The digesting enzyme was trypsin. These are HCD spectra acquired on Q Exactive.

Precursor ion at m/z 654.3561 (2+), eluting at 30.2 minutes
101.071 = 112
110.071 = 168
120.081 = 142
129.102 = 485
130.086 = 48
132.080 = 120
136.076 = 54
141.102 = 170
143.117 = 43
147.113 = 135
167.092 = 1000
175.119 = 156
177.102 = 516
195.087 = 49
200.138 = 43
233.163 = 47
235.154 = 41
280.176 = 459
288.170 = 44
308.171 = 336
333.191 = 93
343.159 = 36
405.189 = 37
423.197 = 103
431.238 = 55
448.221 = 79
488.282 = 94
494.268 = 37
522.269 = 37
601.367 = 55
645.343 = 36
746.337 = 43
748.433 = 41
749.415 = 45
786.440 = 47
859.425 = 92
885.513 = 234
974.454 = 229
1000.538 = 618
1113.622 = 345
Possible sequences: {"H(cam)IDVQVVSPTR": "fair, 75%", "(cam)-HIDVQVVSPTR": "speculative, 15%"}
The doubt is over which residue is modified.
Neutral mass: 1306.698 Da
Peak assignments, taking the likeliest candidate:
101.07 → imm(Q)
110.07 → imm(H)
167.09 → a1
175.12 → y1
280.18 → a2
308.17 → b2
343.16 → int(DVQ)
405.19 → b3-H2O
423.20 → b3
494.27 → a4
522.27 → b4
645.34 → p-H2O++
786.44 → y7
885.51 → y8
1000.54 → y9
1113.62 → y10